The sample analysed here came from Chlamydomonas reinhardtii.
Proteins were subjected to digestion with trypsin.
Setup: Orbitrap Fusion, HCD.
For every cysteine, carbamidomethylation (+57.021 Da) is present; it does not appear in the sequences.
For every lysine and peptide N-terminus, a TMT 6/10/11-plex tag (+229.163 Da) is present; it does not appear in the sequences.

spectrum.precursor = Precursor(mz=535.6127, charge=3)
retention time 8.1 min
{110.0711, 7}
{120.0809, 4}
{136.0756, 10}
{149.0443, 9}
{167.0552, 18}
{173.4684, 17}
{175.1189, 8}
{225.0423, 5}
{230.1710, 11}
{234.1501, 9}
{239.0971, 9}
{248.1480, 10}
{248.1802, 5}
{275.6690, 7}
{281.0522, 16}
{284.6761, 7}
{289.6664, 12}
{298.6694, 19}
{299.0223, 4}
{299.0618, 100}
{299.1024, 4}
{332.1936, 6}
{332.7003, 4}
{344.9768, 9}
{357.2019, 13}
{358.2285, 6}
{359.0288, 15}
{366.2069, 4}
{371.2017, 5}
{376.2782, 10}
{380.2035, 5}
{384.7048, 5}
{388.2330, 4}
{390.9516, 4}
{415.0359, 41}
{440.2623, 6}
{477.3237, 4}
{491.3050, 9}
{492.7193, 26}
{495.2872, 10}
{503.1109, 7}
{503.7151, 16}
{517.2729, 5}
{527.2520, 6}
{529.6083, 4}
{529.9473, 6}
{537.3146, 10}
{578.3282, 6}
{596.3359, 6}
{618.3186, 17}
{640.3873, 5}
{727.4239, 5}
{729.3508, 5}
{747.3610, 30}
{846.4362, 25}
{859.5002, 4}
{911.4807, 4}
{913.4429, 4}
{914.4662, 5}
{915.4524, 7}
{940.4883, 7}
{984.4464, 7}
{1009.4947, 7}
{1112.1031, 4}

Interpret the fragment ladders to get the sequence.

The precursor at m/z 535.6127 with charge 3+ has a neutral mass of 1603.816 Da.

Reading from the C-terminal end, the y series starts at water plus a proton (19.018):
y1 175.1189: +156.1011 = R
y3 388.2330: +213.1141 = a gap that may be G + R, or N + V (this step gives no order)
y4 517.2729: +129.0399 = E
y5 618.3186: +101.0457 = T
y6 747.3610: +129.0424 = E
y7 846.4362: +99.0752 = V
y8 1009.4947: +163.0585 = Y
From the final y ion to the whole peptide (MH+): 595.33 = an open gap

b series (read from the N-terminus; start 1.007, a proton):
b1 358.2285: +357.2212 = Q with the terminal +229.16
b2 495.2872: +137.0587 = H
b3 596.3359: +101.0487 = T

Sequence with mass gaps: QHTYVETE{213.1141}R.

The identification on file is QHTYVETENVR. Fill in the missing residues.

213.1141 Da is NV, whose residues add up to 213.111.
The whole peptide comes to 1603.816 Da, against 1603.816 measured.

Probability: 0.99
Peaks accounted for:
175.1189 y1
388.2330 y3
517.2729 y4
618.3186 y5
747.3610 y6
846.4362 y7
1009.4947 y8
358.2285 b1
495.2872 b2
248.1480 b2 2+
596.3359 b3
298.6694 b3 2+
380.2035 b4 2+
371.2017 y3-NH3
729.3508 y6-H2O
578.3282 b3-H2O
289.6664 b3-H2O 2+
529.6083 parent-H2O 3+
110.0711 immonium H
136.0756 immonium Y
230.1710 whole tag
529.9473 parent-H2O 3+ iso1